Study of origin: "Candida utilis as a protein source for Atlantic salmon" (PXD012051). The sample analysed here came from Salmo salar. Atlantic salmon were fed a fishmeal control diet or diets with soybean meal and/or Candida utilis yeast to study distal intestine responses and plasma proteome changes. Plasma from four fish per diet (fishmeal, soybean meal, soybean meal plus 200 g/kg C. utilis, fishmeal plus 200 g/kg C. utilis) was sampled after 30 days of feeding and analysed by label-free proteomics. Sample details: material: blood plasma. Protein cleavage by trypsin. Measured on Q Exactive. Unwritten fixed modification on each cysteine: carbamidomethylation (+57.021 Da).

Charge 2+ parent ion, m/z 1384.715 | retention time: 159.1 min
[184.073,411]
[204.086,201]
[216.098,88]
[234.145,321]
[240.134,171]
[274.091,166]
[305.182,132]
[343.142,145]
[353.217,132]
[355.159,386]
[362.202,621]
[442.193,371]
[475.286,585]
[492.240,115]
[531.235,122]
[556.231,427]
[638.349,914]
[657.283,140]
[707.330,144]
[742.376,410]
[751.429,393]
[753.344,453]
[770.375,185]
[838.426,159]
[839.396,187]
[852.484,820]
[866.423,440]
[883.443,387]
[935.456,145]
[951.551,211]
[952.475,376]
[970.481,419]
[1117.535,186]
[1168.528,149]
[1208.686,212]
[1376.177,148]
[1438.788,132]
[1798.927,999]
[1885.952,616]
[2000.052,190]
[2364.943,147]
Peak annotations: 234.145 -> y2 +SK, 305.182 -> y3 +A, 362.202 -> y4 +G, 475.286 -> y5 +L, 638.349 -> y6 +Y, 751.429 -> y7 +L, 852.484 -> y8 +T, 951.551 -> y9 +V, 1208.686 -> y12 +GSL, 1798.927 -> y17, 1885.952 -> y18 +S, 240.134 -> b2 +(pyro)-QK, 355.159 -> b3 +D, 442.193 -> b4 +S, 556.231 -> b5 +N, 657.283 -> b6 +T, 770.375 -> b7 +L, 883.443 -> b8 +L, 970.481 -> b9 +S, 707.330 -> b13^2, 1438.788 -> y14-H2O, 753.344 -> b7-NH3, 866.423 -> b8-NH3, 952.475 -> b9-H2O, 742.376 -> a7, 1376.177 -> parent-NH3^2, 216.098 -> internal NT, 343.142 -> internal PMN
Possible sequences:
- (pyro)-QKDSNTLLSPMNTFGSLVTLYLGASK [0.99]
Bond coverage: 18 of 25; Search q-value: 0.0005; Observed mass: 2767.415 Da; Residues whose order the peaks leave open: Q1-K2, P10-T13, G15-L17, S25-K26